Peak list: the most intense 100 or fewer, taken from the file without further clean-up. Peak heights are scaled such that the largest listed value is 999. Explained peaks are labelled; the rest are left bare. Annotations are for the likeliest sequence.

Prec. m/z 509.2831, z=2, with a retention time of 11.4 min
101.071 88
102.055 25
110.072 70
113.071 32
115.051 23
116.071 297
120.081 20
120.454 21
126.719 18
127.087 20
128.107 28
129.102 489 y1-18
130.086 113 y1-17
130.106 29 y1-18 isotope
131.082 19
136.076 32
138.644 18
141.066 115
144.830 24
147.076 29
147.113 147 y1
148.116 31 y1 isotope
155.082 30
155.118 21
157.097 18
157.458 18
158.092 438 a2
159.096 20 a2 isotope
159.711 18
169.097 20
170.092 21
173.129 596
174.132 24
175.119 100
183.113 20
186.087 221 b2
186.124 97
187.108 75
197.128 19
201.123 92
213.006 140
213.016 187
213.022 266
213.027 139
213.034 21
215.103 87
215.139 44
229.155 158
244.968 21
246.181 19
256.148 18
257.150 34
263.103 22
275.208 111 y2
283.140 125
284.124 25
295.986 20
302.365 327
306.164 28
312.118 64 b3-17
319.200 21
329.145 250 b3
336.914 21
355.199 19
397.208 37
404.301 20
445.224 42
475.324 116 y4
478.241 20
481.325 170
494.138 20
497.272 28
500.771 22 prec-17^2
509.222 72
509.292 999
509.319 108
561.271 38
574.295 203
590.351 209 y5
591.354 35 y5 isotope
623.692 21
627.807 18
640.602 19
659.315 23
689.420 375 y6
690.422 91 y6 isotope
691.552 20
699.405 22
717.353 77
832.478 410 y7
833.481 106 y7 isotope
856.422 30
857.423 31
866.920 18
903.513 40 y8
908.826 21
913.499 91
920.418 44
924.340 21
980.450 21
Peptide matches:
#1 NAE[+14.0157]VDSIKK: probable
Modifications: methylation on E3; Molecular formula: C43H76N12O16; Intensity explained: 36%; Bond coverage: 7 of 8; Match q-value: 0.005; Precursor neutral mass: 1016.552 Da

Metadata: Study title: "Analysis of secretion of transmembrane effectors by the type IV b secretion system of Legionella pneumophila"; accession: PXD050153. Derived from Legionella pneumophila. Proteins were proteolysed with trypsin. MS/MS on Q Exactive, fragmentation by HCD.